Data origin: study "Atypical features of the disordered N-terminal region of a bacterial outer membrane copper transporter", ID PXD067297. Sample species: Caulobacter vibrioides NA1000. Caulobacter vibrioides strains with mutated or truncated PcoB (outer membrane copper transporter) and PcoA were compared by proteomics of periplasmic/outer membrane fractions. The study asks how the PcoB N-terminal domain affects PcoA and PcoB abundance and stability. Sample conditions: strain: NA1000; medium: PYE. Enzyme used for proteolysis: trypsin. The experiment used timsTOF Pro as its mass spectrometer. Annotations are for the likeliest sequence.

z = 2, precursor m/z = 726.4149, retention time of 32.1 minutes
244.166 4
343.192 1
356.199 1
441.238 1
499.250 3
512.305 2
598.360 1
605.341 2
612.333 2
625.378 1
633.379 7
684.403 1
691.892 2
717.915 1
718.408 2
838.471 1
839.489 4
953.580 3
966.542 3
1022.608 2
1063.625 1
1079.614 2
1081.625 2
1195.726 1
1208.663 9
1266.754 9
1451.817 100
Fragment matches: 244.166 = y(2) +PK, 684.403 = y(6), 953.580 = y(8) +LR, 1081.625 = y(10) +GA, 633.379 = y(12)^2+ +AL, 499.250 = b(6), 612.333 = b(7) +L, 966.542 = b(10) +RPT, 1079.614 = b(11) +L, 1208.663 = b(12) +E, 1063.625 = y(10)-H2O, 717.915 = precursor-NH3^2+, 1451.817 = precursor
Candidate peptides:
  ADALGALRPTLEPK (99%)
Mods: none | Chemical formula: C64H110N18O20 | Calculated monoisotopic mass: 1450.8144 Da | Bonds covered: 8 of 13 | Source protein: Cysteine--tRNA ligase (cysS, B8GZS3) | Protein positions: 103-116 | Protein's organism: Caulobacter vibrioides | Observed mass: 1450.815 Da | Order not fixed by the main ion series: A1-D2, A3-L4, G5-A6, P9-T10, P13-K14